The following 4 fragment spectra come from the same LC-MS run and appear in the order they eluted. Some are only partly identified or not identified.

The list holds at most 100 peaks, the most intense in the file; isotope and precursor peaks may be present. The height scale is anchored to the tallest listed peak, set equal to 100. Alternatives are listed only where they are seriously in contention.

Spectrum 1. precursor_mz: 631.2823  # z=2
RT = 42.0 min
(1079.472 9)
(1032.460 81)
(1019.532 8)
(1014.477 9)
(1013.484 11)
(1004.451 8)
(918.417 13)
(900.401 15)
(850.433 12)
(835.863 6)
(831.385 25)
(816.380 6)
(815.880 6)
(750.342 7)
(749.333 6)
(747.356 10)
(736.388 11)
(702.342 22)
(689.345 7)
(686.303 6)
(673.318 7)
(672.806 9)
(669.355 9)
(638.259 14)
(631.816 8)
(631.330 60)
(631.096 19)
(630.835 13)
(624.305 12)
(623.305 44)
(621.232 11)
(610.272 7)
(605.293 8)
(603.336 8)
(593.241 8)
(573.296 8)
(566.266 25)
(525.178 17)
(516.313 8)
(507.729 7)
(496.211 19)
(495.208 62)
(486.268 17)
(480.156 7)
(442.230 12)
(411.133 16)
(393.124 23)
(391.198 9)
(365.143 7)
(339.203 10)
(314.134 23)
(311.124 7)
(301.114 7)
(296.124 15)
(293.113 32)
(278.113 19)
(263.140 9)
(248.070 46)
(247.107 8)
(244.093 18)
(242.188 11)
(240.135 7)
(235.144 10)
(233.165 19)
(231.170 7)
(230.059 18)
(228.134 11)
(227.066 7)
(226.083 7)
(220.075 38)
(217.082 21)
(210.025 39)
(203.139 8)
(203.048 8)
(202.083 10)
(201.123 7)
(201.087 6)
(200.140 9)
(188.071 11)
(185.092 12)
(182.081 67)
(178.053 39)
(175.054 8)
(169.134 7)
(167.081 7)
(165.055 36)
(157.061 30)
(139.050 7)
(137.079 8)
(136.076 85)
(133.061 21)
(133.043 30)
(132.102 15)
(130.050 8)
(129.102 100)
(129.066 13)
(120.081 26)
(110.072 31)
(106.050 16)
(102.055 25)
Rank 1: C[Carbamidomethyl]SYNLKPSEY picked at isotope +1 (99%)
Mods: carbamidomethylation on C1
Theoretical neutral mass: 1259.5492 Da
Order not shown by the fragments: C1-S2, P7-S8
Peak assignments:
182.08	y1
311.12	y2
495.21	y4
623.31	y5
736.39	y6
850.43	y7
248.07	b2
411.13	b3
525.18	b4
638.26	b5
293.11	y2-H2O
605.29	y5-H2O
230.06	b2-H2O
393.12	b3-H2O
621.23	b5-NH3
749.33	b6-NH3
133.04	a1
220.08	a2
296.12	int(PSE-H2O)
314.13	int(PSE)
365.14	int(SYN)
391.20	int(YNL)
442.23	int(KPSE)
102.06	imm. E
136.08	imm. Y
137.08	imm. Y 13C
496.21	y4 13C
624.31	y5 13C
750.34	b6-NH3 13C

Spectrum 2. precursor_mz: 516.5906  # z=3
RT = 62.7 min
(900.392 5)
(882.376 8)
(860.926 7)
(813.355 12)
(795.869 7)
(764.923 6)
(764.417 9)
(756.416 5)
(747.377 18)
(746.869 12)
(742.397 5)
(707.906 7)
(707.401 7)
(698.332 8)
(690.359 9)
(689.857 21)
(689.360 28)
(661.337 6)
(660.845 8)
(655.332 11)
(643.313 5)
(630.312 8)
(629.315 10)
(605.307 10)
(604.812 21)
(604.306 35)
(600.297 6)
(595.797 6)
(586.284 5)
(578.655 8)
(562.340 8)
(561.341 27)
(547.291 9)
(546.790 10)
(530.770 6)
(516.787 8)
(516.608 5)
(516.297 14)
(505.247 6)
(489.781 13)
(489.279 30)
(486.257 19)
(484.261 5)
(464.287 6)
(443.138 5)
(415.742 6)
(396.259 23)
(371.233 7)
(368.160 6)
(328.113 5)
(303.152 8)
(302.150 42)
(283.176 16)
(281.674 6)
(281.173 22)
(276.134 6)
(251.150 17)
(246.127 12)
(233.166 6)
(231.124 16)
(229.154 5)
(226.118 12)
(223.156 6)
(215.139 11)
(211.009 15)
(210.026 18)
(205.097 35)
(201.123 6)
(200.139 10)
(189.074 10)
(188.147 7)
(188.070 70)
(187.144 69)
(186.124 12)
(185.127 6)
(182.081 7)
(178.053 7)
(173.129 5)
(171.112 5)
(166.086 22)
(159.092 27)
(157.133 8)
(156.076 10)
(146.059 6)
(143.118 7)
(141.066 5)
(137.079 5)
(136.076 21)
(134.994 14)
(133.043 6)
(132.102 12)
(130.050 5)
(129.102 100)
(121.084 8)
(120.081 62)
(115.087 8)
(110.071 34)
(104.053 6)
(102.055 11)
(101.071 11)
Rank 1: KLEDPDDSSPGKIF (99%)
Mods: none
Theoretical neutral mass: 1546.7515 Da
Mass error: -1.0 ppm
Order not shown by the fragments: K1-E3, P5-D6, G11-I13
Peak assignments:
166.09	y1
464.29	y4
561.34	y5
281.17	y5++
371.23	b3
486.26	b4
698.33	b6
813.36	b7
900.39	b8
882.38	b8-H2O
102.06	imm. E
120.08	imm. F
121.08	imm. F 13C
281.67	y5++ 13C
562.34	y5 13C

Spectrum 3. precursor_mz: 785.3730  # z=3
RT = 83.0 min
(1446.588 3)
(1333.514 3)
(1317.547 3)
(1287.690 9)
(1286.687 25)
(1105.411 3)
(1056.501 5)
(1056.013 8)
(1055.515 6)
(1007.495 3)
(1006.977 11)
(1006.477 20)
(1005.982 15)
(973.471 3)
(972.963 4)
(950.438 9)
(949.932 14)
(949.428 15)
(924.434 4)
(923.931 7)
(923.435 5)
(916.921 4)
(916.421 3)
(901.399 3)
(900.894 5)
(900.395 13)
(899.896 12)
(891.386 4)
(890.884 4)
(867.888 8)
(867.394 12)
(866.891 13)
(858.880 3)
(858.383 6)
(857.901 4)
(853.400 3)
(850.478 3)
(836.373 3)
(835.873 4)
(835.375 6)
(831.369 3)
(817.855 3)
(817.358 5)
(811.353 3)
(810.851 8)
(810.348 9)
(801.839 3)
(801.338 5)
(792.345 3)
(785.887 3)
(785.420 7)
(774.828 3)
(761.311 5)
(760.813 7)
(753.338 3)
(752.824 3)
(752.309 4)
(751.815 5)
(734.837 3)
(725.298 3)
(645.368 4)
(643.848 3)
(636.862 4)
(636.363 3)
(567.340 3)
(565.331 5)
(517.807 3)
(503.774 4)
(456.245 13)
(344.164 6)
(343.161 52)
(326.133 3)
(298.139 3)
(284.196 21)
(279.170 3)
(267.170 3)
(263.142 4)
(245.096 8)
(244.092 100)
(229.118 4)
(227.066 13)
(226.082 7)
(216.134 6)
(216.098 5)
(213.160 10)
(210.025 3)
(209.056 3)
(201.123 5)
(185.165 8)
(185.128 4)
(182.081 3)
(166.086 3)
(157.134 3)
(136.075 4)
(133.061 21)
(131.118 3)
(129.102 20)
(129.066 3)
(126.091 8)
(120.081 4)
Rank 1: DQVLVESDNENRMEESKALF picked at isotope +1 (99%)
Mods: none
Theoretical neutral mass: 2352.0904 Da
Order not shown by the fragments: D1-Q2, S7-E15, S16-A18
Peak assignments:
166.09	y1
279.17	y2
565.33	y5
835.38	y14++
899.90	y15++
949.43	y16++
1005.98	y17++
1055.52	y18++
244.09	b2
343.16	b3
456.25	b4
890.88	y15-H2O++
226.08	b2-H2O
227.07	b2-NH3
326.13	b3-NH3
216.10	a2
157.13	int(AL-CO)
185.13	int(AL)
185.17	int(VL-CO)
201.12	int(VE-CO)
213.16	int(VL)
216.13	int(SK)
229.12	int(VE)
120.08	imm. F
245.10	b2 13C
344.16	b3 13C
835.87	y14++ 13C
836.37	y14++ 13C2
891.39	y15-H2O++ 13C
900.40	y15++ 13C
900.89	y15++ 13C2
901.40	y15++ 13C3
949.93	y16++ 13C
950.44	y16++ 13C2
1006.48	y17++ 13C
1006.98	y17++ 13C2
1056.01	y18++ 13C

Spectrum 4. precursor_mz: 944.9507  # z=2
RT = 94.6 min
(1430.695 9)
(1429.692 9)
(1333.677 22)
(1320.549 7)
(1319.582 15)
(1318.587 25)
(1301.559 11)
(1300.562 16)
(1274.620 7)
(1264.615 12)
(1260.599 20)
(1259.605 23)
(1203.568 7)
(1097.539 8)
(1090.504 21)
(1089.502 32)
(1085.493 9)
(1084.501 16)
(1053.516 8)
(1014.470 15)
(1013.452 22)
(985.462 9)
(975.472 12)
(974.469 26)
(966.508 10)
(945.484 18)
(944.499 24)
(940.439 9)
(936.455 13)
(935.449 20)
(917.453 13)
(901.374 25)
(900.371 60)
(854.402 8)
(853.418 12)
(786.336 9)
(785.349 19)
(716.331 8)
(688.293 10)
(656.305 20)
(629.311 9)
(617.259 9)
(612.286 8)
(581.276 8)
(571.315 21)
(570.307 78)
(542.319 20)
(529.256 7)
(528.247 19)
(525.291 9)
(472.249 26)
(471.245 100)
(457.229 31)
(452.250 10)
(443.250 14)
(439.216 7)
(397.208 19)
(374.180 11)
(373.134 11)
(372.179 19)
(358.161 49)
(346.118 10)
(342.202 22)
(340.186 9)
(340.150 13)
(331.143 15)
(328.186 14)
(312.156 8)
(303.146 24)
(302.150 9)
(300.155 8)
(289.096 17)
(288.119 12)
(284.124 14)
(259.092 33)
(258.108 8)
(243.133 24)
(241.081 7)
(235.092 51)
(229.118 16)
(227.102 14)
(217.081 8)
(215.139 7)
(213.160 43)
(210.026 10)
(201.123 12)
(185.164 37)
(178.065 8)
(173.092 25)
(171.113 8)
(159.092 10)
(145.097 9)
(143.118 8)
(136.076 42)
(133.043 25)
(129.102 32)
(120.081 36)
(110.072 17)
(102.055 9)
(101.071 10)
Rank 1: GLC[Carbamidomethyl]QGLGIDGPSYPVAHF picked at isotope +1 (80%) or VIEEVPGELMQEDLATD picked at isotope +1 (5%) or GLC[Carbamidomethyl]Q[Deamidated]GLGIDGPSYPVAHF (5%)
Peak assignments, taking the likeliest candidate:
303.15	y2
374.18	y3
570.31	y5
917.45	y8
974.47	y9
1089.50	y10
1259.61	y12
1429.69	y14
171.11	b2
331.14	b3
629.31	b6
1318.59	b13
612.29	b6-NH3
853.42	b17-NH3++
143.12	a2
935.45	precursor-H2O++
346.12	int(C[Carbamidomethyl]QG)
101.07	imm. Q
110.07	imm. H
120.08	imm. F
133.04	imm. C(cam)
136.08	imm. Y
571.32	y5 13C
975.47	y9 13C
1090.50	y10 13C
1260.60	y12 13C
1319.58	b13 13C
1430.70	y14 13C

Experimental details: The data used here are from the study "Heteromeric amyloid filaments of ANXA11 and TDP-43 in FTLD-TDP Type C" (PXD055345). Sampled organism(s): Homo sapiens. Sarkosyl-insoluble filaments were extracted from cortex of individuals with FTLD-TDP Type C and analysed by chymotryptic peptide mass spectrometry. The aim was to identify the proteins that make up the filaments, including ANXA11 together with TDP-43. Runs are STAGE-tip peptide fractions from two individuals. The sample: material: prefrontal cortex, sarkosyl-insoluble filament extract; clinical group: FTLD-TDP type C; extract: sarkosyl-insoluble, chymotrypsin digest; fraction: 1. Proteolysis: chymotrypsin. Which instrument and fragmentation? Q Exactive Plus and HCD.